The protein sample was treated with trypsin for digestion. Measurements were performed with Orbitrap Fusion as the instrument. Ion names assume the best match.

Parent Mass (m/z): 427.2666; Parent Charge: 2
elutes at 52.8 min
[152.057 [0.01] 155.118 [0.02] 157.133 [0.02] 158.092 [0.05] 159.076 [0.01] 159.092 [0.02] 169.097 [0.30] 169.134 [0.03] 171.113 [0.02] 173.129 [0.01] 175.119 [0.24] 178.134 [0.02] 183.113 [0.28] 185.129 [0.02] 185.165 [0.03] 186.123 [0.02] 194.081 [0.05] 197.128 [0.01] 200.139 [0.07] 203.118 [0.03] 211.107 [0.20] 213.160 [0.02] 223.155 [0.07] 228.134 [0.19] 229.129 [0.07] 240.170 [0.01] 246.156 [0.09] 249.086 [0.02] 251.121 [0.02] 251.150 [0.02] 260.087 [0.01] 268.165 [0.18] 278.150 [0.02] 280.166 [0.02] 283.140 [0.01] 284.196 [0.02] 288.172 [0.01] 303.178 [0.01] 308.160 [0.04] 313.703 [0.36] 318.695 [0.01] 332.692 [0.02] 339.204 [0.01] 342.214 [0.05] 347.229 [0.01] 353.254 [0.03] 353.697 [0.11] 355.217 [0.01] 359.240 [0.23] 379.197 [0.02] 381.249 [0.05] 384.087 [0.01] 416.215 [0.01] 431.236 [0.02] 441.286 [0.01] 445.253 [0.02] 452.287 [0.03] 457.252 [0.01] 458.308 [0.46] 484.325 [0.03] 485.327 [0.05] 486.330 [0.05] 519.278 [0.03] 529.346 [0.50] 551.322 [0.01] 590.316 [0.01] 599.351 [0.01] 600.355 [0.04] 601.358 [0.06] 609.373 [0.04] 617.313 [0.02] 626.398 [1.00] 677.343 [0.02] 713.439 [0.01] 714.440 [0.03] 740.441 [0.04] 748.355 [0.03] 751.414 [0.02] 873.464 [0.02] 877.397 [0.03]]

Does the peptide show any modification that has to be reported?
No.

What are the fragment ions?
- y1 +R, 175.119
- y2 +A, 246.156
- y3 +I, 359.240
- y4 +V, 458.308
- y5 +A, 529.346
- y6 +P, 626.398
- y6^2, 313.703
- y7 +N, 740.441
- b2 +LN, 228.134
- y1-NH3, 158.092
- y2-NH3, 229.129
- y3-NH3, 342.214
- y4-NH3, 441.286
- y6-NH3, 609.373
- b2-NH3, 211.107
- b3-NH3, 308.160
- b4-NH3, 379.197
- a2, 200.139
- int(IA-CO), 157.133
- int(PA), 169.097
- int(AV), 171.113
- int(IA), 185.129
- int(VI-CO), 185.165
- int(VI), 213.160
- int(PAV), 268.165
- int(NPA), 283.140
- int(AVI), 284.196
- int(PAVI), 381.249
- int(PAVIA), 452.287

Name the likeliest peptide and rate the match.
LNPAVIAR
Chance of being right: 0.99
Likely interfering peptide: FMKPVSAGDSIK, 3+, precursor 427.23. Ions: y3 347.229, y5 519.278, y6 590.316, y7 677.343, y9 873.464